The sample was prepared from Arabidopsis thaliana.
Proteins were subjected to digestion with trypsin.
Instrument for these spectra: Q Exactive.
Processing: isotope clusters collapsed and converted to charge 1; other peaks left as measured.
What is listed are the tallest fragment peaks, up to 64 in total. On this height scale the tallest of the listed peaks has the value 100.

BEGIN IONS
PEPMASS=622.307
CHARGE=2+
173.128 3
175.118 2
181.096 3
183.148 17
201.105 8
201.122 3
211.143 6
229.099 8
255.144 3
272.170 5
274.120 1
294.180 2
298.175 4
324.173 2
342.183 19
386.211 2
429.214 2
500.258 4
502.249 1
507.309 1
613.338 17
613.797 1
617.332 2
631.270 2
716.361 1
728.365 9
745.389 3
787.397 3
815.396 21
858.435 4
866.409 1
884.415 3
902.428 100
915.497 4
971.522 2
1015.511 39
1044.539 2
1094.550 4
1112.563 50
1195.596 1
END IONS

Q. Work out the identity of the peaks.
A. 175.118 y1, 272.170 y2, 386.211 y3, 500.258 y4, 613.338 y5, 728.365 y6, 815.396 y7, 902.428 y8, 1015.511 y9, 1112.563 y10, 229.099 b2, 342.183 b3, 429.214 b4, 631.270 b6, 255.144 y2-NH3, 884.415 y8-H2O, 1094.550 y10-H2O, 324.173 b3-H2O, 201.105 a2, 613.797 precursor-NH3++, 173.128 int IS-CO, 183.148 int PI-CO, 201.122 int IS, 211.143 int PI, 298.175 int PIS

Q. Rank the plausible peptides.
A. MPISSDLNNPR
Certainty: 99%

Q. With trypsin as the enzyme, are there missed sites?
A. No site was missed.

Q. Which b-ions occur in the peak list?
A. b2, b3, b4 and b6.